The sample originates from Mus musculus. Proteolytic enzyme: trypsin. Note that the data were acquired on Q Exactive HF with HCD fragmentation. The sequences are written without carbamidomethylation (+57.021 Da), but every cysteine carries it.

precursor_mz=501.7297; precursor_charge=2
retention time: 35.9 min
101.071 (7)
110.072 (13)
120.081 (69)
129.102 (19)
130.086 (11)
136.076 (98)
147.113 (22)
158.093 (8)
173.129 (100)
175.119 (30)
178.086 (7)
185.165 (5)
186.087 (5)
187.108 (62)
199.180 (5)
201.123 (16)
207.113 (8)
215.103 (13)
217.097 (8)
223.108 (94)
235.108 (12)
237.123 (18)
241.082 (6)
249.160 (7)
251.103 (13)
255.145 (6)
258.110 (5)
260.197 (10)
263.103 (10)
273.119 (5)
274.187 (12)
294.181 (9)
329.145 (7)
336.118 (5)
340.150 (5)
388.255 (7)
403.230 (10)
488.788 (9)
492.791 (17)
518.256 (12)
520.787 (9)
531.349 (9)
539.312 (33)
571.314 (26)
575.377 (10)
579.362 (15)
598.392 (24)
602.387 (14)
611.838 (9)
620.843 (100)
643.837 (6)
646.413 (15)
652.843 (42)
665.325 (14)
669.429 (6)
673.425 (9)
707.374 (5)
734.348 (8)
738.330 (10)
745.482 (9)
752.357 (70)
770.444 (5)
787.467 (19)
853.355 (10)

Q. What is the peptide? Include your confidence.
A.
1) SYSFDEVR: near certain, 99%

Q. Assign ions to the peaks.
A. 175.119 is y1 +R; 274.187 is y2 +V; 403.230 is y3 +E; 518.256 is y4 +D; 665.325 is y5 +F; 752.357 is y6 +S; 251.103 is b2 +SY; 158.093 is y1-NH3; 734.348 is y6-H2O; 223.108 is a2; 120.081 is imm(F); 136.076 is imm(Y)

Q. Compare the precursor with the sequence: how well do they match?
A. Calc. m/z 501.7300, error -0.6 ppm.

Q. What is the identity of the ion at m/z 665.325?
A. m/z 665.325 corresponds to y5, i.e. the last 5 residues (FDEVR), charge 1+.

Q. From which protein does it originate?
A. Nicotinamide phosphoribosyltransferase (Nampt, Q99KQ4), residues 470 to 477.